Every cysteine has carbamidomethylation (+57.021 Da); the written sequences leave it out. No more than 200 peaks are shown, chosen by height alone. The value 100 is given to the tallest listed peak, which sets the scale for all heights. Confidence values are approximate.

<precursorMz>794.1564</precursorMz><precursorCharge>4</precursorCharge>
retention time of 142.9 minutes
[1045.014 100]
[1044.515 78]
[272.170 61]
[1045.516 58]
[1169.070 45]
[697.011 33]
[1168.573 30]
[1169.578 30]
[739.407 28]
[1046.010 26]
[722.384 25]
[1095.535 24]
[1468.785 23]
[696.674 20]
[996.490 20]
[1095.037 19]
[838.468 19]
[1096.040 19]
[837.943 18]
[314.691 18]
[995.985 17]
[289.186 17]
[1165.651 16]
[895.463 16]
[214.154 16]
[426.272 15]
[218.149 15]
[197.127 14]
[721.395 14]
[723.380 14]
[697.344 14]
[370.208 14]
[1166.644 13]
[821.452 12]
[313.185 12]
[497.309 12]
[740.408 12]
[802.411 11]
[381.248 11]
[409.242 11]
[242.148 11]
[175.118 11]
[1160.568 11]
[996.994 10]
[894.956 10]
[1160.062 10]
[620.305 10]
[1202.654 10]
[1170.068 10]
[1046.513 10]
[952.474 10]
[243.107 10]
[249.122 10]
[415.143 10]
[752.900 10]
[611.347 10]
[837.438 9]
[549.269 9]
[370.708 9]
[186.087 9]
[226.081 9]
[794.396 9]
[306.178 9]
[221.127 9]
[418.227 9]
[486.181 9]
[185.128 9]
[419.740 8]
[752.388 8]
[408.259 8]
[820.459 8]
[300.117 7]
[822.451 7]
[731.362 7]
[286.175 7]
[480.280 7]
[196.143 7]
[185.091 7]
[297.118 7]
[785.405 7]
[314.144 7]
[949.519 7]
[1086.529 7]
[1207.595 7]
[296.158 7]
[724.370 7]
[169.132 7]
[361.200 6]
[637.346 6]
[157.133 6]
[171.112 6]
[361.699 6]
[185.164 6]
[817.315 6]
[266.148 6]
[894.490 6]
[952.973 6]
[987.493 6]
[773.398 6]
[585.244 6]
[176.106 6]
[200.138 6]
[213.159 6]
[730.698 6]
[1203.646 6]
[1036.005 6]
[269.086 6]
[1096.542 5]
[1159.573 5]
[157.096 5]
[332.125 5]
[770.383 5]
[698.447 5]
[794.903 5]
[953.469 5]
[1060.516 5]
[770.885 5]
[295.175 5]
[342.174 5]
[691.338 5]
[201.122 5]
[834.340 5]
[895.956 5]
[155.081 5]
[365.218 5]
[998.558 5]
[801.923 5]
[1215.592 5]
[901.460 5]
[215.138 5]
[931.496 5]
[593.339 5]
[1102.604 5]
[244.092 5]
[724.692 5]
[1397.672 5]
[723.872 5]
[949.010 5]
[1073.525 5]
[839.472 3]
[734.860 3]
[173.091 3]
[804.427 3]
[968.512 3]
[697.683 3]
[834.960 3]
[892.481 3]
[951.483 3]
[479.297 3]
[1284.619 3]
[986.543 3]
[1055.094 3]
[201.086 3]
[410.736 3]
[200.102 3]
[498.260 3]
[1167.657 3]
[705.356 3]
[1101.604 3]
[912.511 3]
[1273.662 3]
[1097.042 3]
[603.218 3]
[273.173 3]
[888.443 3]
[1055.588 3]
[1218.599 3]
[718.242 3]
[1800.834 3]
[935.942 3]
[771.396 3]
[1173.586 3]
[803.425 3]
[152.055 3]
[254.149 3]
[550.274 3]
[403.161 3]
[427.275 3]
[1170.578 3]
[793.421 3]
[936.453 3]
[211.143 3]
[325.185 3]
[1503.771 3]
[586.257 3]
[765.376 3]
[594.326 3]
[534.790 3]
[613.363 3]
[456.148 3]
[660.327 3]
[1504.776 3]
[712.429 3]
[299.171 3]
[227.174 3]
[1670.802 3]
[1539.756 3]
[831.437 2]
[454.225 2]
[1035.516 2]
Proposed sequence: QIALANQVFTPSDDAVTEAREILAAMEAAK
Confidence in the match: 0.99
Competing matches: -
Modified residues: none | Monoisotopic mass: 3172.6074 Da | Share of listed intensity explained: 65% | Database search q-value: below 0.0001 | Protein: L-malyl-CoA/beta-methylmalyl-CoA lyase (mclA, Q5LMF5) | Measured neutral mass: 3172.596 Da | Residues the ladder does not order: Q1-I2, T17-E18, R20-I22, A29-K30
Annotated peaks: 157.096 -> int. PS-CO | 157.133 -> int. IA-CO | 171.112 -> int. AV | 173.091 -> int. EA-CO | 185.091 -> int. PS | 185.128 -> int. IA | 186.087 -> int. AN | 200.138 -> y2-H2O | 201.086 -> int. EA | 201.122 -> y2-NH3 | 214.154 -> a2 | 218.149 -> y2 | 221.127 -> int. FT-CO | 227.174 -> int. IL | 242.148 -> b2 | 243.107 -> int. NQ | 249.122 -> int. FT | 289.186 -> y3 | 295.175 -> b3-H2O | 296.158 -> b3-NH3 | 299.171 -> int. LAN | 300.117 -> int. PSD | 313.185 -> b3 | 314.144 -> int. ANQ | 332.125 -> int. AME | 342.174 -> int. NQV | 370.208 -> int. ALAN | 403.161 -> int. AAME | 408.259 -> b4-H2O | 409.242 -> b4-NH3 | 415.143 -> int. PSDD | 418.227 -> y4 | 426.272 -> b4 | 427.275 -> b4 M+1 | 479.297 -> b5-H2O | 480.280 -> b5-NH3 | 486.181 -> int. PSDDA | 497.309 -> b5 | 549.269 -> y5 | 550.274 -> y5 M+1 | 593.339 -> b6-H2O | 594.326 -> b6-NH3 | 611.347 -> b6 | 620.305 -> y6 | 637.346 -> y12²⁺ | 691.338 -> y7 | 696.674 -> y20³⁺ | 697.011 -> y20³⁺ M+1 | 697.344 -> y20³⁺ M+2 | 697.683 -> y20³⁺ M+3 | 721.395 -> b7-H2O | 722.384 -> b7-NH3 | 739.407 -> b7 | 740.408 -> b7 M+1 | 752.388 -> y14²⁺ | 801.923 -> y15²⁺ | 804.427 -> y8 | 820.459 -> b8-H2O | 821.452 -> b8-NH3 | 822.451 -> b8-NH3 M+1 | 837.438 -> y16²⁺ | 837.943 -> y16²⁺ M+1 | 838.468 -> b8 | 839.472 -> b8 M+1 | 894.956 -> y17²⁺ | 895.463 -> y17²⁺ M+1 | 952.474 -> y18²⁺ | 952.973 -> y18²⁺ M+1 | 953.469 -> y18²⁺ M+2 | 968.512 -> b9-NH3 | 995.985 -> y19²⁺ | 996.490 -> y19²⁺ M+1 | 996.994 -> y19²⁺ M+2 | 1035.516 -> y20-H2O²⁺ | 1036.005 -> y20-NH3²⁺ | 1044.515 -> y20²⁺ | 1045.014 -> y20²⁺ M+1 | 1045.516 -> y20²⁺ M+2 | 1046.010 -> y20²⁺ M+3 | 1086.529 -> y21-NH3²⁺ | 1095.037 -> y21²⁺ | 1095.535 -> y21²⁺ M+1 | 1096.040 -> y21²⁺ M+2 | 1096.542 -> y21²⁺ M+3 | 1159.573 -> y22-H2O²⁺ | 1160.062 -> y22-NH3²⁺ | 1160.568 -> y22-NH3²⁺ M+1 | 1168.573 -> y22²⁺ | 1169.070 -> y22²⁺ M+1 | 1169.578 -> y22²⁺ M+2 | 1202.654 -> y11 | 1503.771 -> y14 | 1504.776 -> y14 M+1

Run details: The study covers Alteromonas macleodii and Ruegeria pomeroyi DSS-3. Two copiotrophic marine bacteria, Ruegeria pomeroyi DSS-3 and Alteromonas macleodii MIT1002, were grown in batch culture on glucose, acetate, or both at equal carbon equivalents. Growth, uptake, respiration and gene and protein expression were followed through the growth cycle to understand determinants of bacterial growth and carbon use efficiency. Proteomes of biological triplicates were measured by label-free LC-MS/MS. Recorded for this sample: strain: DSS-3; material: cells; medium: glucose + acetate. Proteins were cut into peptides with trypsin. MS/MS acquired on Orbitrap Fusion.